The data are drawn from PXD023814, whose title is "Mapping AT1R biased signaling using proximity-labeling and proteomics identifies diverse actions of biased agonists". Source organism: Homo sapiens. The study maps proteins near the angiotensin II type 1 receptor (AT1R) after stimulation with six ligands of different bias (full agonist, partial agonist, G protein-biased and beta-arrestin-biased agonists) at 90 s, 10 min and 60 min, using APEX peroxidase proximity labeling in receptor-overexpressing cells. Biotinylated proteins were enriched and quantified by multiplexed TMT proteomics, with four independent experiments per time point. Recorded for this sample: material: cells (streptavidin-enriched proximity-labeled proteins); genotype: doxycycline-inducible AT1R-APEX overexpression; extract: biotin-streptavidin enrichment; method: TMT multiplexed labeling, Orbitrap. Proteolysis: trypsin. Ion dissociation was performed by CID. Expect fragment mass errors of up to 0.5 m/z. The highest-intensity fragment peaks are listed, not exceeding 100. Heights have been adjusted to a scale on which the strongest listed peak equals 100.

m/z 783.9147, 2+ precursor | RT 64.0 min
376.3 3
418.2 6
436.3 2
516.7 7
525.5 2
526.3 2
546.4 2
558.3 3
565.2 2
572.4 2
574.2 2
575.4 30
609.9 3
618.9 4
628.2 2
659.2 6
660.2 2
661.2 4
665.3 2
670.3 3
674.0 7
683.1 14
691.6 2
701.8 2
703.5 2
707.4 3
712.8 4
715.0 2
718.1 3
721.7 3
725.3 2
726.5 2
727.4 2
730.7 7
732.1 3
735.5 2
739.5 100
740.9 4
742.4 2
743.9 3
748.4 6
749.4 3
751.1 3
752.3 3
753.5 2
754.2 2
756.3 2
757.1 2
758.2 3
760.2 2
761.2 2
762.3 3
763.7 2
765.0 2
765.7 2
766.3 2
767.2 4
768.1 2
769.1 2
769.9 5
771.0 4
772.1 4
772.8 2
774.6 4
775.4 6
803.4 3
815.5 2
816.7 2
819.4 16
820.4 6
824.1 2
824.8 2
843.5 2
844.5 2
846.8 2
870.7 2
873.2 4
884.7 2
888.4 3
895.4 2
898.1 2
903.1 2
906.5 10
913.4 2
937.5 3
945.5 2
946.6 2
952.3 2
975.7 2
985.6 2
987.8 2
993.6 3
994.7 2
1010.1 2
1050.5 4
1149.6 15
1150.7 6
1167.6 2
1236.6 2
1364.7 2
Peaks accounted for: y(4)+ at 418.2, y(8)+ at 748.4, b(5)+ at 819.4, b(6)+ at 906.5, b(7)+ at 993.6, b(8)+ at 1050.5, b(9)+ at 1149.6, b(10)+ at 1236.6, y(10)-NH3+ at 945.5, b(6)-H2O+ at 888.4, y(8)+ isotope at 749.4, b(5)+ isotope at 820.4, b(7)+ isotope at 994.7, b(9)+ isotope at 1150.7
What it could be:
1. (tmt)-IFDDVSSGVSQLA, probability 0.99
Theoretical neutral mass: 1565.8140 Da
Precursor mass error: +0.5 ppm
Backbone bonds with an ion: 6 of 12
Protein match: ADP-ribosylation factor GTPase-activating protein 1 (ARFGAP1, Q8N6T3)
Species: Homo sapiens
Observed mass: 1565.815 Da
Termini: one end was not made by the enzyme
Residues the ladder does not order: I1-V5, Q11-A13